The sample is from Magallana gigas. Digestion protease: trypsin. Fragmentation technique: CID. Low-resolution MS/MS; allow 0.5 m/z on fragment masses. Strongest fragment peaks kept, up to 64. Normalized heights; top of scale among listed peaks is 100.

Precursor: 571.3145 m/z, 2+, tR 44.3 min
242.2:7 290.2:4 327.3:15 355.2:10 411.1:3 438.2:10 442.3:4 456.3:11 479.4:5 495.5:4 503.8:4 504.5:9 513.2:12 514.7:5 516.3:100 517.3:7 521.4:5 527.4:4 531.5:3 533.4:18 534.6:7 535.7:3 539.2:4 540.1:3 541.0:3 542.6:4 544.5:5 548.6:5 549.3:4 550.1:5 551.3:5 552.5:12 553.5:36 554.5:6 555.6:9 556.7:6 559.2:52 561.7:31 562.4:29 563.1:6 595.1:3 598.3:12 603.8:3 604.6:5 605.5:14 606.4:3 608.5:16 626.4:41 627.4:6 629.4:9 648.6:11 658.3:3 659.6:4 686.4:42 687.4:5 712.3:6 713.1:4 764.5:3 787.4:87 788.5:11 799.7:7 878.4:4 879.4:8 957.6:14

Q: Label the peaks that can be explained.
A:
m/z 242.2: b3
m/z 290.2: y2
m/z 327.3: a4
m/z 355.2: b4
m/z 456.3: b5
m/z 513.2: b6
m/z 516.3: y4
m/z 517.3: y4 13C
m/z 562.4: prec-H2O++
m/z 608.5: b7-H2O
m/z 626.4: b7
m/z 627.4: b7 13C
m/z 629.4: y5
m/z 686.4: y6
m/z 687.4: y6 13C
m/z 787.4: y7
m/z 788.5: y7 13C
m/z 957.6: y9

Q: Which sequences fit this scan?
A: {"LAGITGIPEDR": "99%"}